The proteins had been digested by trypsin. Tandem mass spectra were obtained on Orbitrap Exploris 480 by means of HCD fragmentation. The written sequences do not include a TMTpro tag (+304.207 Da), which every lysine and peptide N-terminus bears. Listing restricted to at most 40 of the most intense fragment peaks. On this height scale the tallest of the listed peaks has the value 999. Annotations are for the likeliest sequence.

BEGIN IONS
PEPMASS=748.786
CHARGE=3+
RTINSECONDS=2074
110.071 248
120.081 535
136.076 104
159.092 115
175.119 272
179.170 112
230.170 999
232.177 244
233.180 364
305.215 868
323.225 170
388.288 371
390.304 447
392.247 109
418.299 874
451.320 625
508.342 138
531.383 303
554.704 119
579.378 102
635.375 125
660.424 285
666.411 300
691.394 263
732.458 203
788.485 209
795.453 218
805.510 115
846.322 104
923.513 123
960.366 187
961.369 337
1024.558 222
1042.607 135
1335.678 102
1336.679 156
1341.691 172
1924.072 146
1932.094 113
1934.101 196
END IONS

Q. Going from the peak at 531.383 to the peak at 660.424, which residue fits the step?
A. The gap comes to 129.041. The residue that fits is glutamate (E), residue mass 129.043.

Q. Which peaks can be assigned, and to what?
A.
- whole tag, 305.22
- a1, 390.30
- b1, 418.30
- y1, 451.32
- b2, 531.38
- y2, 579.38
- b3, 660.42
- y3, 666.41
- b4, 788.49
- y4, 795.45
- y5, 923.51
- y6, 1024.56

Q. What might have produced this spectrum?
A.
1) LLEQKTQESQK (99%)

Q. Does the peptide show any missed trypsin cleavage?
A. Uncut after K5; total 1.

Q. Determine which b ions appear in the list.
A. b1, b2, b3 and b4.

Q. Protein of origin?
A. BUB3-interacting and GLEBS motif-containing protein ZNF207 (ZNF207, O43670), residues 96 to 106.

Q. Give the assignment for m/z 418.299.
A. m/z 418.299: b1, the first residue (L), charge 1+.